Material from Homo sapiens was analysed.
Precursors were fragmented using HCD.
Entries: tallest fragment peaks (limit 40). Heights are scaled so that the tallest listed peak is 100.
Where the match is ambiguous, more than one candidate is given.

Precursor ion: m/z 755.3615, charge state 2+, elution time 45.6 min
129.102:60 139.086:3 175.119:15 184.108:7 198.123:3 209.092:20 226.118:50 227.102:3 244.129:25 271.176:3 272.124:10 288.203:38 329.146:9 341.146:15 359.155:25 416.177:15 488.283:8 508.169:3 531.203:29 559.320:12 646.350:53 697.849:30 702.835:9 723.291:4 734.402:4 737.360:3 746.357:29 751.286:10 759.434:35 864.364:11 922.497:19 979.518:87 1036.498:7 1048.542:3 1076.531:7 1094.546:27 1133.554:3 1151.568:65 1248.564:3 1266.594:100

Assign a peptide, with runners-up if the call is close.
DKDGN[Deamidated]GYISAAELR [99%]

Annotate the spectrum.
y1 (175.119), b2-18 (226.118), b2-17 (227.102), b2 (244.129), y2-17 (271.176), int. AAE (272.124), y2 (288.203), b3-18 (341.146), b3 (359.155), b4 (416.177), y4 (488.283), b5 (531.203), y5 (559.320), y6 (646.350), y13^2 (697.849), a7 (723.291), parent-18^2 (746.357), b7 (751.286), y7 (759.434), b8 (864.364), y8 (922.497), y9 (979.518), y10-18 (1076.531), y10 (1094.546), y11-18 (1133.554), y11 (1151.568), y12 (1266.594)

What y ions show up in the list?
y1, y2, y4, y5, y6, y7, y8, y9, y10, y11, y12 and y13.

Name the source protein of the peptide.
Calmodulin-1 (CALM1, P0DP23), residues 94 to 107 (shared; other genes: 2).